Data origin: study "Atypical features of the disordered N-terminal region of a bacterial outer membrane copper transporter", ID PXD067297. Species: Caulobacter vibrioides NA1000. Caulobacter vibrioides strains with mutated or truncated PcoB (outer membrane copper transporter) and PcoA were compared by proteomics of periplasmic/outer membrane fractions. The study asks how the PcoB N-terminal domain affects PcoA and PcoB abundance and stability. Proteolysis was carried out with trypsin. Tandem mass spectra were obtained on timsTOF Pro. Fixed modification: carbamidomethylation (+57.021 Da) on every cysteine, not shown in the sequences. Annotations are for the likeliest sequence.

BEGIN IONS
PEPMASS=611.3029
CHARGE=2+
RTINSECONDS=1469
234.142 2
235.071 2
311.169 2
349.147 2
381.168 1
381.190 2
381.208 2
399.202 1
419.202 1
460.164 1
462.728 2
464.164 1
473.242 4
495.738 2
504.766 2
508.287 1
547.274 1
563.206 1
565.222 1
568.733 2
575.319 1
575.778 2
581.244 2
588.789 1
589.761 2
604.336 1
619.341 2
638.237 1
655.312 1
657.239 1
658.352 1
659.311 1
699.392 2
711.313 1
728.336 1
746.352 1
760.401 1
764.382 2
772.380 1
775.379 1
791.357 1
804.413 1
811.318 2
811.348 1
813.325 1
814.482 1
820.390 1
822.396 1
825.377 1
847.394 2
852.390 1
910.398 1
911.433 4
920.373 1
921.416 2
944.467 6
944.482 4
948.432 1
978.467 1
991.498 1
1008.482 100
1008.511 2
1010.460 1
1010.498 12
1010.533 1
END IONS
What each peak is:
311.17  b3
464.16  int. M(+15.99)QGM
495.74  y9-H2O++
711.31  y6
760.40  y7-CH4SO
911.43  y8
944.47  b9
944.48  y9-CH4SO
1008.48  y9
Candidate: NVPSLTM(+15.99)QGMK
Assignment confidence: tentative
Lower-ranked matches: NVPSLTMQGM(+15.99)K [speculative]
The peaks do not settle the modification site.
Neutral mass: 1220.591 Da